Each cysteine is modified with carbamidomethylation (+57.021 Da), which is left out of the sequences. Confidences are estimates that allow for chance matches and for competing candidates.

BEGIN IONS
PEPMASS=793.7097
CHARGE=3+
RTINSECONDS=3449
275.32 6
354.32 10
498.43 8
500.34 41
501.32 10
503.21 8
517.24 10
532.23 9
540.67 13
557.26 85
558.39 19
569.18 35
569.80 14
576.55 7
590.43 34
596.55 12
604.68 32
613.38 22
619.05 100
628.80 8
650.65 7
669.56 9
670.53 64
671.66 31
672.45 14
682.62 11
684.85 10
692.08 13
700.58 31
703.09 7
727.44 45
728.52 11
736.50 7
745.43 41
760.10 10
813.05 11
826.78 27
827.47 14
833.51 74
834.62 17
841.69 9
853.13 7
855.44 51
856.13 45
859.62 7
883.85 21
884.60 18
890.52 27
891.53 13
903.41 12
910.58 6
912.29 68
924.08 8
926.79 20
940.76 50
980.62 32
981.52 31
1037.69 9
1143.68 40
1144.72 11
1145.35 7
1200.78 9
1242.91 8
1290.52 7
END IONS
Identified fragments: no assignments
Interpretation: no reliable match
Neutral mass: 2378.107 Da

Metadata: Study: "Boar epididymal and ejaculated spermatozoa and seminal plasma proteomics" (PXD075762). Sample from Sus scrofa domesticus. SDS protein extraction, SDS-PAGE (4-20%) cut into 20 bands, in-gel digestion, C18 zip-tip cleanup; nanoLC (PepMap C18 50 cm, 90 min gradient) on LTQ Orbitrap Velos, positive DDA top-20 CID. The proteins were cleaved with trypsin. The instrument in this experiment was LTQ Orbitrap Velos; ions were fragmented by CID. Fragments were measured at unit resolution, so match them within 0.5 m/z.